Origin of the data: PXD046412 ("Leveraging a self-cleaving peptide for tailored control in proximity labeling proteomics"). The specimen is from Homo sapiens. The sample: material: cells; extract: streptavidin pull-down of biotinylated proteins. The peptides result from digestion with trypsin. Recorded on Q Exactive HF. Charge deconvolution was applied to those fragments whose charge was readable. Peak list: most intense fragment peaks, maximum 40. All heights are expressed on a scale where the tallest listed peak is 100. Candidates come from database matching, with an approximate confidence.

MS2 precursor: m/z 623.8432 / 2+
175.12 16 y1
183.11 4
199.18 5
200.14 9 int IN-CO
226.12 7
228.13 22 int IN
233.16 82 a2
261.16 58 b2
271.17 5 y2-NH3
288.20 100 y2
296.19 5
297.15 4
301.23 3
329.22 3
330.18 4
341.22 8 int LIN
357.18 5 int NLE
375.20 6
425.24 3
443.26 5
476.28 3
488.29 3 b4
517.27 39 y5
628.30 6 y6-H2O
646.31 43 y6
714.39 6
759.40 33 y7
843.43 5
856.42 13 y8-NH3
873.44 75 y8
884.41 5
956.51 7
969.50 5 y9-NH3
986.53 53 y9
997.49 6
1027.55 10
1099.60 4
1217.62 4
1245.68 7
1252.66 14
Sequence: FLINLEGGDIR, probability 0.99
Share of listed intensity explained: 82%; From protein: Isoleucine--tRNA ligase, mitochondrial (IARS2, Q9NSE4); Position in protein: 960-970; Organism: Homo sapiens; Neutral mass: 1245.672 Da; Stretches of unproven order: F1-L2, G7-D9